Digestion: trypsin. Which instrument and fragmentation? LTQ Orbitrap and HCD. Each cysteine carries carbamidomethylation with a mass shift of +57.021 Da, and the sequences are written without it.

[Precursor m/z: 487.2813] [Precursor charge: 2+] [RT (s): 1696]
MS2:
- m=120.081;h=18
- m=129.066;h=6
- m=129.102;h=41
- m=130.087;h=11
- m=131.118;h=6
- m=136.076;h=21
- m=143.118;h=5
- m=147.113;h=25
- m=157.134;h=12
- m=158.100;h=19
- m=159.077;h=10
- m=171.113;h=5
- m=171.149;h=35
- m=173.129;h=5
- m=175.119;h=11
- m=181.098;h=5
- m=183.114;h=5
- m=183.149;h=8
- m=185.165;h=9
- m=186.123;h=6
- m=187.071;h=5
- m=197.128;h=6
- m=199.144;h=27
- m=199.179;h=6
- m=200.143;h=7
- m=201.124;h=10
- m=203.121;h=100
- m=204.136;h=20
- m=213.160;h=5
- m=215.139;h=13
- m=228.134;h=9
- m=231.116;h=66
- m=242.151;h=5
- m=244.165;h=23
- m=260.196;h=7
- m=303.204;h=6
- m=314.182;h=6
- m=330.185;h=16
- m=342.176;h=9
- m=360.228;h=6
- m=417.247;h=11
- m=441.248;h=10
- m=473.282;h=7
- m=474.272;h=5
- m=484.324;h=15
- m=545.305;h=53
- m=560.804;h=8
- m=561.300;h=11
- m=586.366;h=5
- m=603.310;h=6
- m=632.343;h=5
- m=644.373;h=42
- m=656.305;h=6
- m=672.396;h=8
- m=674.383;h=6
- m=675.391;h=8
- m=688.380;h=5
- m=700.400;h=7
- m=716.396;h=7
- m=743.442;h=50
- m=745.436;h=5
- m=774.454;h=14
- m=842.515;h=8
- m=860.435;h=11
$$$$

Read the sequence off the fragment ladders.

Precursor (2+) at m/z 487.2813: neutral mass 972.548 Da.

The y series goes from the C-terminus, and its starting value is water plus a proton (19.018):
y1 147.113: +128.095 = K
y2 204.136: +57.023 = G
y3 303.204: +99.068 = V
y4 360.228: +57.024 = G
y5 417.247: +57.019 = G
y(n) 545.305: +128.058 = a mass that would fit Q, or A + G
y(n) 644.373: +99.068 = V
y(n) 743.442: +99.069 = V
y(n) 842.515: +99.073 = V
Beyond the last y ion, up to the whole peptide (MH+): 131.04 = M

b-ion ladder, read starting at the N-terminus, from a single proton (1.007):
b2 231.116: +230.109 = a mass that would fit E + T, or M + V
b3 330.185: +99.069 = V

The steps fix MVVV[gap 128.058]GGVGK, where a mass stands for residues that they leave open.

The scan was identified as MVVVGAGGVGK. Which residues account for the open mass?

Gap 128.058 -> GA (128.059)
Calculated mass 972.543 Da; observed 972.548 Da.

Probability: 99%
Fragment assignments:
| m/z | ion |
|---|---|
| 147.113 | y1 |
| 204.136 | y2 |
| 303.204 | y3 |
| 360.228 | y4 |
| 417.247 | y5 |
| 545.305 | y7 |
| 644.373 | y8 |
| 743.442 | y9 |
| 842.515 | y10 |
| 231.116 | b2 |
| 330.185 | b3 |
| 129.102 | y1-H2O |
| 130.087 | y1-NH3 |
| 186.123 | y2-H2O |
| 203.121 | a2 |
| 129.066 | internal-GA |
| 171.149 | internal-VV-CO |
| 199.144 | internal-VV |
| 228.134 | internal-VGA |